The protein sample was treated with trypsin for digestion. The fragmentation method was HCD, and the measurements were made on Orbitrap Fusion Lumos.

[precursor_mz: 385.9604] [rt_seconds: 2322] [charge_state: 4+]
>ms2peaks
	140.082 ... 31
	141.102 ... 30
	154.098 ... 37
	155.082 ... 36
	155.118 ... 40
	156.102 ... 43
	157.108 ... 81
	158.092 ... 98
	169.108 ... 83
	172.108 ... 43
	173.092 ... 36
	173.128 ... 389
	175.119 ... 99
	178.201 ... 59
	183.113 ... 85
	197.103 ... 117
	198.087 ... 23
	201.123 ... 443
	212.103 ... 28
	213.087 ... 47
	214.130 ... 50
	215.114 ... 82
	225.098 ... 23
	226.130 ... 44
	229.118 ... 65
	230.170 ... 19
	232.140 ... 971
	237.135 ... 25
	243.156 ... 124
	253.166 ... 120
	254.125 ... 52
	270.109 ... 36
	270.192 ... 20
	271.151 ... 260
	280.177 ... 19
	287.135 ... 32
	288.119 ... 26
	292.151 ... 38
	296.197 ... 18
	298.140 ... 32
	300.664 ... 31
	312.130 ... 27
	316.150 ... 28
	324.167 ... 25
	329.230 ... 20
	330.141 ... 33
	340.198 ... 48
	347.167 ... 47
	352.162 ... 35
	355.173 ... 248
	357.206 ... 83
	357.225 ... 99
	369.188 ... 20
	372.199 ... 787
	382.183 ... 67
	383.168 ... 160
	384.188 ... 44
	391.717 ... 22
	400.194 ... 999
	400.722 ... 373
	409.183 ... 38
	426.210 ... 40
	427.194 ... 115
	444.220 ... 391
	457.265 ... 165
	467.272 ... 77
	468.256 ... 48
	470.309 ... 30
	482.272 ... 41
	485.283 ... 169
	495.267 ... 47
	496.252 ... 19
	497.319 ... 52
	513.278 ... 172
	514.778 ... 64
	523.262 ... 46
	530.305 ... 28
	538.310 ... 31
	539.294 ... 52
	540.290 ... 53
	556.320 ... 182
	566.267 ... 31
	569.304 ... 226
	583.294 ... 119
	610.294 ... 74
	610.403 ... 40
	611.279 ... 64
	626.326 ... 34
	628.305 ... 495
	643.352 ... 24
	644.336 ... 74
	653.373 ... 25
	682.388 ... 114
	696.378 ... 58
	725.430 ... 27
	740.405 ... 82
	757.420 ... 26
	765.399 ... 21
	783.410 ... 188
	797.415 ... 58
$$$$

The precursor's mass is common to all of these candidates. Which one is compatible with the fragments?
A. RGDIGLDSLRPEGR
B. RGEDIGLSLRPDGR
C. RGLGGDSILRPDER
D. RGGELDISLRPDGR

Choose D, RGGELDISLRPDGR. Looking at matched b and y ions, we get 3 for A, 10 for B, 2 for C and 14 for D.

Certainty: 0.99
Peaks accounted for: 400.194 -> b4 | 232.140 -> y2 | 372.199 -> a4 | 628.305 -> b6 | 201.123 -> internal-IS | 444.220 -> y4 | 173.128 -> internal-IS-CO | 400.722 -> y7++ | 271.151 -> b3 | 783.410 -> y7-NH3 | 513.278 -> b5 | 485.283 -> a5 | 457.265 -> y8++ | 383.168 -> b4-NH3 | 243.156 -> a3 | 583.294 -> y5-NH3 | 197.103 -> b2-NH3 | 427.194 -> y4-NH3 | 357.225 -> internal-SLR | 175.119 -> y1 | 158.092 -> y1-NH3 | 183.113 -> internal-IS-H2O | 357.206 -> y6++ | 215.114 -> y2-NH3 | 157.108 -> y1-H2O | 610.294 -> b6-H2O | 382.183 -> b4-H2O | 229.118 -> internal-LD | 514.778 -> y9++ | 611.279 -> b6-NH3 | 696.378 -> y6-NH3 | 254.125 -> b3-NH3 | 214.130 -> b2 | 213.087 -> internal-PD | 495.267 -> b5-H2O | 347.167 -> y3 | 482.272 -> internal-LRPD | 426.210 -> y4-H2O | 292.151 -> y5-NH3++ | 270.109 -> internal-PDG | 330.141 -> y3-NH3 | 298.140 -> internal-DIS-H2O | 300.664 -> y5++ | 470.309 -> internal-ISLR | 316.150 -> internal-DIS | 391.717 -> y7-H2O++ | 270.192 -> internal-LR | 369.188 -> internal-RPD | 496.252 -> b5-NH3